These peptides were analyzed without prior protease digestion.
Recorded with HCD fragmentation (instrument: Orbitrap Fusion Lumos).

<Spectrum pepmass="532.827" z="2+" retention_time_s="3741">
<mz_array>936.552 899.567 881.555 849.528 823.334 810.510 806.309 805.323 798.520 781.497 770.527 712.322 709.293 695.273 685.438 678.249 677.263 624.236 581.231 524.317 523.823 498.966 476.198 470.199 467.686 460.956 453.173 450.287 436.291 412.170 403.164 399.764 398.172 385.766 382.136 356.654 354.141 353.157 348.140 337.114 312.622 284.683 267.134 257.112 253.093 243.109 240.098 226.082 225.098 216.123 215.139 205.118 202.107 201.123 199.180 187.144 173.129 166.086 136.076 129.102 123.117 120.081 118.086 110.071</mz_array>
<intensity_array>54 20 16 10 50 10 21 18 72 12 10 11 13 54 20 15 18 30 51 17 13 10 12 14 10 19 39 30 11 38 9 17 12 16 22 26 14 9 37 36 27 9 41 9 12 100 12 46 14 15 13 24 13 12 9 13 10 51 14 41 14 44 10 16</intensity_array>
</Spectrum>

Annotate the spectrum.
y1 166.086; y2 267.134; y8 936.552; b6 685.438; b7 798.520; b7++ 399.764; b8 899.567; b8++ 450.287; b5-H2O++ 284.683; b7-NH3 781.497; b8-H2O 881.555; a7 770.527; precursor-H2O++ 523.823; precursor-NH3++ 524.317; imm F 120.081

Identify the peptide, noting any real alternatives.
* KSIRTVLTF (prob. 0.99)